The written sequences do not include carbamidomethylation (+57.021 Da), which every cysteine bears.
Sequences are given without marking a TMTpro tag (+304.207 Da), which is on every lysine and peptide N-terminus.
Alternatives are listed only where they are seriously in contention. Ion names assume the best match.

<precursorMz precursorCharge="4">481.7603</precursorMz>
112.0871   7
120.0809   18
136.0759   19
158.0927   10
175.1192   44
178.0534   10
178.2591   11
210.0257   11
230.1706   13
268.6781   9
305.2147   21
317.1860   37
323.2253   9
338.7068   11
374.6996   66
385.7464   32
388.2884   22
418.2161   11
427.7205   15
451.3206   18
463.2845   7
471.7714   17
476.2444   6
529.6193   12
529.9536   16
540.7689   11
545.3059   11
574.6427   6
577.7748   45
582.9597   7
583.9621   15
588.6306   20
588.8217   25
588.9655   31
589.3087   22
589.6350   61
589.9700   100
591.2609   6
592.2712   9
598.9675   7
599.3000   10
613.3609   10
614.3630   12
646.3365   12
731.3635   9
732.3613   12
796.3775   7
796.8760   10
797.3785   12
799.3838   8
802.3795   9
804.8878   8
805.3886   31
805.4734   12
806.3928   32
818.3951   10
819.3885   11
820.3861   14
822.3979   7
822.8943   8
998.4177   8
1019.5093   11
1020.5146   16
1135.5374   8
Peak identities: 175.12 is y1, 385.75 is y3²⁺, 471.77 is y5²⁺, 545.31 is y6²⁺, 588.82 is y7²⁺, 646.34 is y8²⁺, 732.36 is y10²⁺, 317.19 is b3²⁺, 374.70 is b4²⁺, 418.22 is b5²⁺, 577.77 is b8²⁺, 529.62 is b9³⁺, 158.09 is y1-NH3, 731.36 is b4-NH3, 818.40 is b5-NH3, 112.09 is imm(R-NH3), 120.08 is imm(F), 136.08 is imm(Y), 305.21 is tag ion, 529.95 is b9³⁺ M+1
What it could be:
  RGDDSFGDKYR (99%)
Molecular formula: C71[13C]14H132N20[15N]4O26; Calculated mass: 1923.0096 Da; Bonds covered: 8 of 10; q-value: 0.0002; Species: Mus musculus; Neutral mass: 1923.012 Da

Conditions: Origin (species): Mus musculus. Conditions of this sample: material: heart. Proteins were proteolysed with trypsin. Acquisition details: instrument Orbitrap Fusion Lumos, fragmentation HCD.